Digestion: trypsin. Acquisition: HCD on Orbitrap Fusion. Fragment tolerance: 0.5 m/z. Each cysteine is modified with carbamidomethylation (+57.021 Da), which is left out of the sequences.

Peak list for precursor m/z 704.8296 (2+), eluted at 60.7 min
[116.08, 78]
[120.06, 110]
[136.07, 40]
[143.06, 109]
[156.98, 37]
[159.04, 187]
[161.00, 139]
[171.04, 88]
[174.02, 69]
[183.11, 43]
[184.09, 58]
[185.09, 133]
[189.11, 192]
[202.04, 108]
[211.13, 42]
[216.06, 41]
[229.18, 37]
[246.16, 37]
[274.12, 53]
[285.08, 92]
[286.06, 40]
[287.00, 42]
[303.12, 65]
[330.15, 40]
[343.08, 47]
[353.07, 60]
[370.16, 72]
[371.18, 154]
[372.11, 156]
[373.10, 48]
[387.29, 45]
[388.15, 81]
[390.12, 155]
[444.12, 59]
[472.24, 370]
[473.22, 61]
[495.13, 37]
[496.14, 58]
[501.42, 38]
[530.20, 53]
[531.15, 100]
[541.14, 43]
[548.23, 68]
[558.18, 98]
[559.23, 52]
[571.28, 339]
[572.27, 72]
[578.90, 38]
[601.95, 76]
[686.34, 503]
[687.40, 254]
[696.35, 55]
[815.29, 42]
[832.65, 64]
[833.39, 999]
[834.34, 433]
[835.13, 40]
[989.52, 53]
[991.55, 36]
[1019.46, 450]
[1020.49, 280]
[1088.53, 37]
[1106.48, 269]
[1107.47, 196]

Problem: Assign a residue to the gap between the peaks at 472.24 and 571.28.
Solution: Difference 99.04, in line with valine (V) (residue mass 99.07).

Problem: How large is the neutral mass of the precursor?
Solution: Applying (m/z − 1.00728) × 2 yields 1407.645 Da.

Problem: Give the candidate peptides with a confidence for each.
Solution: STNSWFDVTWR(+10)
Probability: 99%
Alternatives: n/a

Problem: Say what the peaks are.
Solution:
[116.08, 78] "n/a"
[120.06, 110] "immonium F"
[136.07, 40] "n/a"
[143.06, 109] "n/a"
[156.98, 37] "n/a"
[159.04, 187] "immonium W"
[161.00, 139] "a2"
[171.04, 88] "b2-H2O"
[174.02, 69] "n/a"
[183.11, 43] "n/a"
[184.09, 58] "n/a"
[185.09, 133] "y1"
[189.11, 192] "b2"
[202.04, 108] "n/a"
[211.13, 42] "n/a"
[216.06, 41] "n/a"
[229.18, 37] "n/a"
[246.16, 37] "n/a"
[274.12, 53] "n/a"
[285.08, 92] "b3-H2O"
[286.06, 40] "n/a"
[287.00, 42] "n/a"
[303.12, 65] "b3"
[330.15, 40] "n/a"
[343.08, 47] "n/a"
[353.07, 60] "y2-H2O"
[370.16, 72] "n/a"
[371.18, 154] "y2"
[372.11, 156] "b4-H2O"
[373.10, 48] "n/a"
[387.29, 45] "n/a"
[388.15, 81] "n/a"
[390.12, 155] "b4"
[444.12, 59] "n/a"
[472.24, 370] "y3"
[473.22, 61] "y3 M+1"
[495.13, 37] "n/a"
[496.14, 58] "n/a"
[501.42, 38] "n/a"
[530.20, 53] "n/a"
[531.15, 100] "n/a"
[541.14, 43] "n/a"
[548.23, 68] "a5"
[558.18, 98] "b5-H2O"
[559.23, 52] "n/a"
[571.28, 339] "y4"
[572.27, 72] "y4 M+1"
[578.90, 38] "n/a"
[601.95, 76] "n/a"
[686.34, 503] "y5"
[687.40, 254] "y5 M+1"
[696.35, 55] "n/a"
[815.29, 42] "y6-H2O"
[832.65, 64] "n/a"
[833.39, 999] "y6"
[834.34, 433] "y6 M+1"
[835.13, 40] "n/a"
[989.52, 53] "n/a"
[991.55, 36] "n/a"
[1019.46, 450] "y7"
[1020.49, 280] "y7 M+1"
[1088.53, 37] "y8-H2O"
[1106.48, 269] "y8"
[1107.47, 196] "y8 M+1"

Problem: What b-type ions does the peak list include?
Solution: b2, b3 and b4.

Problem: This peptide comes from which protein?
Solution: Fatty acid synthase subunit beta (FAS1, P07149), residues 934 to 944.

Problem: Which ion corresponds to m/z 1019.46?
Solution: m/z 1019.46 is labelled y7, which refers to the last 7 residues (WFDVTWR), charge 1+.